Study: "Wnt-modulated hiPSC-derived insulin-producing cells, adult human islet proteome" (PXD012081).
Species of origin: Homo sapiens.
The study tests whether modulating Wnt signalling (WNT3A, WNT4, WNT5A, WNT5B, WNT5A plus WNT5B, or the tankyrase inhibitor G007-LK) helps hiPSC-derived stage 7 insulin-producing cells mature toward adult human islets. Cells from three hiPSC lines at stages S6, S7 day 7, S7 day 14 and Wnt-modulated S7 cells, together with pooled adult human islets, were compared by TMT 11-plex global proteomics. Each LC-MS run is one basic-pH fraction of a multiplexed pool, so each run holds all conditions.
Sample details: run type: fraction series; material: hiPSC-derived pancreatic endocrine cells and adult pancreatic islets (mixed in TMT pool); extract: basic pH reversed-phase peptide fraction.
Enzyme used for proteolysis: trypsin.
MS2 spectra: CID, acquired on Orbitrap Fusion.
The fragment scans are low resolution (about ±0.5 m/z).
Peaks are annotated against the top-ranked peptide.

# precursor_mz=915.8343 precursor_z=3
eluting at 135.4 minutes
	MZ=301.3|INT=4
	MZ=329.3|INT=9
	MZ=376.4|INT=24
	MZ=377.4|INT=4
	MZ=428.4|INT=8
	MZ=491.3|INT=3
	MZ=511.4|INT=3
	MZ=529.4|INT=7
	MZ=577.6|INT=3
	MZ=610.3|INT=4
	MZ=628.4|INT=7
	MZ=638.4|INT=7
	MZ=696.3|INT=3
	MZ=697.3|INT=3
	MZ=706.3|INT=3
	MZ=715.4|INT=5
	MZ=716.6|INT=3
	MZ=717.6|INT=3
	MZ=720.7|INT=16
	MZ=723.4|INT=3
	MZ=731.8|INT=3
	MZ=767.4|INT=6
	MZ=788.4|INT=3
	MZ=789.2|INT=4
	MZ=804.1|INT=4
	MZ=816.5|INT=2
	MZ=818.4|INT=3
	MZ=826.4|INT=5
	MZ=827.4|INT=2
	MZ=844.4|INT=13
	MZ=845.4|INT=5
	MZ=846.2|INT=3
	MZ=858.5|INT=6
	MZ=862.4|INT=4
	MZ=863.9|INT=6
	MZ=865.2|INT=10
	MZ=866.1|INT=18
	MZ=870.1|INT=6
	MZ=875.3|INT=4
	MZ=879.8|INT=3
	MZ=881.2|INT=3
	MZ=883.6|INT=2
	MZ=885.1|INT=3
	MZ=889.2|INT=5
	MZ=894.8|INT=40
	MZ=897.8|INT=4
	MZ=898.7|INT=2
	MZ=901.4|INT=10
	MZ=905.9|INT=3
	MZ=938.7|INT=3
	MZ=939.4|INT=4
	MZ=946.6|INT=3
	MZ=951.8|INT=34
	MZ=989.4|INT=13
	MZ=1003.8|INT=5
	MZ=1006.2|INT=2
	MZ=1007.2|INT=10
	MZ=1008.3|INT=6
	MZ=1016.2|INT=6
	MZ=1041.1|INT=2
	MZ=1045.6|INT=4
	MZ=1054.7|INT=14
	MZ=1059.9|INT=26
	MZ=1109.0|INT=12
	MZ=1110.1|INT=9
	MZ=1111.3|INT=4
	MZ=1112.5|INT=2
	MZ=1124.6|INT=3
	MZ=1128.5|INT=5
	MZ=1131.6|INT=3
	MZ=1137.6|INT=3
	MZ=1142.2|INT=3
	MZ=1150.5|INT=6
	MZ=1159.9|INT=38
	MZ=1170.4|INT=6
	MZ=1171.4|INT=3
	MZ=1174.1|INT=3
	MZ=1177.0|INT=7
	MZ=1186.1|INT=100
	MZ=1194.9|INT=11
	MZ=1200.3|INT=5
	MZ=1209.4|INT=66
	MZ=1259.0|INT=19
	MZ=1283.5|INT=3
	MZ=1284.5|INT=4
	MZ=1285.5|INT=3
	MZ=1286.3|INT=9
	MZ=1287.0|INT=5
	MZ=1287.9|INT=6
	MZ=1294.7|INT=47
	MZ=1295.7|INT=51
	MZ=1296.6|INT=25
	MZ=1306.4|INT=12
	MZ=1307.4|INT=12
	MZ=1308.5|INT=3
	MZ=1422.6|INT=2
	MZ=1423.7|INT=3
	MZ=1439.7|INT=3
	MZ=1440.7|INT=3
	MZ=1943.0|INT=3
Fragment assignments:
mz,ion
491.3,y(2) +DK[+229.1629]
1209.4,y(8)
1306.4,y(9) +P
731.8,y(10)^2 +R
788.4,y(11)^2 +L
951.8,y(13)^2 +YY
1059.9,y(15)^2 +SE
1109.0,y(16)^2 +V
1159.9,y(17)^2 +T
329.3,b(1) +[+229.1629]-V
628.4,b(4) +VTV
715.4,b(5) +S
844.4,b(6) +E
1170.4,b(8) +YY
1283.5,b(9) +L
1439.7,b(10) +R
720.7,b(10)^2
818.4,b(12)^2 +PV
1054.7,b(16)^2
1186.1,b(18)^2 +FD
610.3,b(4)-18
826.4,b(6)-18
989.4,b(7)-18
1007.2,b(7) or y(14)-18^2
716.6,b(5) M+1
827.4,b(6)-18 M+1
845.4,b(6) M+1
1171.4,b(8) M+1
1307.4,y(9) M+1
Sequence: [+229.1629]-VVTVSEYYLRPVSQQEFDK[+229.1629]
Conf.: confident
Mods: a TMT 6/10/11-plex tag on the N-terminus and a TMT 6/10/11-plex tag on K19
Elemental formula: C120[13C]8H199N27[15N]2O37
Share of listed intensity explained: 46%
Bond coverage: 14 of 18
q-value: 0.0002
Source protein: G-patch domain and KOW motifs-containing protein (GPKOW, Q92917)
Organism: Homo sapiens